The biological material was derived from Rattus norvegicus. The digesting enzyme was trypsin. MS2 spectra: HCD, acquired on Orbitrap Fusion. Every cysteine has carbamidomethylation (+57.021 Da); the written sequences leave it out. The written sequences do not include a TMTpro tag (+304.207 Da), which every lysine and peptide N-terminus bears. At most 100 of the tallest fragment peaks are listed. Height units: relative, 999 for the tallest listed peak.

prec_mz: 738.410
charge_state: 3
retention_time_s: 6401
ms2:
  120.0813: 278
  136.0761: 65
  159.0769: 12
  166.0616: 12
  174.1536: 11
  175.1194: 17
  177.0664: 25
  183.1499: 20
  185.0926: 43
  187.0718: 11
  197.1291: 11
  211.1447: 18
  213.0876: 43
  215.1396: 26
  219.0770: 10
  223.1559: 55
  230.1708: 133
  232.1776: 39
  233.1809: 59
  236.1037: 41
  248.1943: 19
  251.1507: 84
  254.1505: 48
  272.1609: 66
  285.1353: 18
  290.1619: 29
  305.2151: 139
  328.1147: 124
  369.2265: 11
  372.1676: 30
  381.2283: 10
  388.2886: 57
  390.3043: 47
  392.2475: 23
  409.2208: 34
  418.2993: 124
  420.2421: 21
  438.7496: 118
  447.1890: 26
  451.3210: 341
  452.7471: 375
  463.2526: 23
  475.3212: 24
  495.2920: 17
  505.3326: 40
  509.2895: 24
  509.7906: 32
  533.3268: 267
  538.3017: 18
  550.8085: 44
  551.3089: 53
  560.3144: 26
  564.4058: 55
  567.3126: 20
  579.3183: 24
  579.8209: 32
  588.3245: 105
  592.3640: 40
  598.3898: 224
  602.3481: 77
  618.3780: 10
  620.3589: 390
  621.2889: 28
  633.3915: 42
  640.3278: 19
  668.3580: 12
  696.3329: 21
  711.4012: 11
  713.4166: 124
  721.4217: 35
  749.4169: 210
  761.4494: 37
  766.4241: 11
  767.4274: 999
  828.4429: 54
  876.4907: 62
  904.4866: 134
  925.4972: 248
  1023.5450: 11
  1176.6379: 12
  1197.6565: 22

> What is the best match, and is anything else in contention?
IDSFHITGLPDDFK
Confidence: 0.99

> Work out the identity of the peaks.
  120.0813 imm F
  159.0769 int TG
  183.1499 int LP-CO
  185.0926 int PD-CO
  197.1291 int IT-H2O
  211.1447 int LP
  213.0876 int PD
  215.1396 int IT
  223.1559 int HI-CO
  251.1507 int HI
  254.1505 int ITG-H2O
  272.1609 int ITG
  285.1353 int FH
  305.2151 intact tag
  328.1147 int PDD
  372.1676 int SFH
  390.3043 a1
  409.2208 int HITG
  418.2993 b1
  451.3210 y1
  452.7471 b5++
  463.2526 y5++
  505.3326 a2
  509.2895 b6++
  533.3268 b2
  550.8085 b7-H2O++
  551.3089 b7-H2O++ iso1
  579.3183 b8-H2O++
  579.8209 b8-H2O++ iso1
  588.3245 b8++
  592.3640 a3
  598.3898 y2
  602.3481 b3-H2O
  620.3589 b3
  713.4166 y3
  749.4169 b4-H2O
  767.4274 b4
  828.4429 y4
  876.4907 a5
  904.4866 b5
  925.4972 y5

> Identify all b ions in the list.
b1, b2, b3, b4, b5, b6 and b8.

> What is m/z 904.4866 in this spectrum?
The m/z 904.4866 peak is b5, meaning the first 5 residues (IDSFH), charge 1+.

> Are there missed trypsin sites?
No, none.

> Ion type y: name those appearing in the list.
y1, y2, y3, y4 and y5.